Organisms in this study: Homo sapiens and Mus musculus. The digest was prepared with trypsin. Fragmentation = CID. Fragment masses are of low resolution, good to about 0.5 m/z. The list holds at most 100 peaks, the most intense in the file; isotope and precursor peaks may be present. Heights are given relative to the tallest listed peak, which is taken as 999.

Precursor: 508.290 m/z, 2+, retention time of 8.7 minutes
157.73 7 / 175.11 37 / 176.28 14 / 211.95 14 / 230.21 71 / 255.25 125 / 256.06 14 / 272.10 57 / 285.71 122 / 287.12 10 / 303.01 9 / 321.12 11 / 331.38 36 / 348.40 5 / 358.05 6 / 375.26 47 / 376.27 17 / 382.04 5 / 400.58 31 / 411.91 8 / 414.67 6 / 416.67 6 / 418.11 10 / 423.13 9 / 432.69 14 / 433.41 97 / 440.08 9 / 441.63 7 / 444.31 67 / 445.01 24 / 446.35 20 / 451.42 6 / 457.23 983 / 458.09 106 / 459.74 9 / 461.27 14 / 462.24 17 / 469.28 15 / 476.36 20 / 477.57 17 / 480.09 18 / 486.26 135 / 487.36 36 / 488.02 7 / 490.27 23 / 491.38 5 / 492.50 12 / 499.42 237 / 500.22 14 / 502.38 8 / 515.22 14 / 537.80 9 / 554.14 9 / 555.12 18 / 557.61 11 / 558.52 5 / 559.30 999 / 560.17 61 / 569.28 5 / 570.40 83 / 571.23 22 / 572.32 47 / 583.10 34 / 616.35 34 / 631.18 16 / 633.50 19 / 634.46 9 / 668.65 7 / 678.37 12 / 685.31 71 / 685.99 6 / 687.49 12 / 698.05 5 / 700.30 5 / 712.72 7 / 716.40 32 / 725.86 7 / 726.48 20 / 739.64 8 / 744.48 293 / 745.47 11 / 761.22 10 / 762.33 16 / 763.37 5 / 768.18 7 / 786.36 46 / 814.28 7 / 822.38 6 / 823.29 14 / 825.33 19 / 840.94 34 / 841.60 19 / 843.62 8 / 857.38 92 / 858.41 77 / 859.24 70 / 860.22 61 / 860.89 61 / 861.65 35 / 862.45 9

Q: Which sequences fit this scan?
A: [TMT6plex]-TLDGQPR 0.99

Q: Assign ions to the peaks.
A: 175.11 y1, 272.10 y2, 457.23 y4, 572.32 y5, 685.31 y6, 444.31 b2, 559.30 b3, 616.35 b4, 744.48 b5, 255.25 y2-NH3, 726.48 b5-H2O, 716.40 a5, 499.42 parent-H2O++, 458.09 y4 iso1, 560.17 b3 iso1, 745.47 b5 iso1

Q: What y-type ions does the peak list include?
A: y1, y2, y4, y5 and y6.

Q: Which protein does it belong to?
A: 2-oxoglutarate dehydrogenase complex component E1 (OGDH, Q02218, Homo sapiens), residues 594 to 600; it is shared, with other genes numbering 1.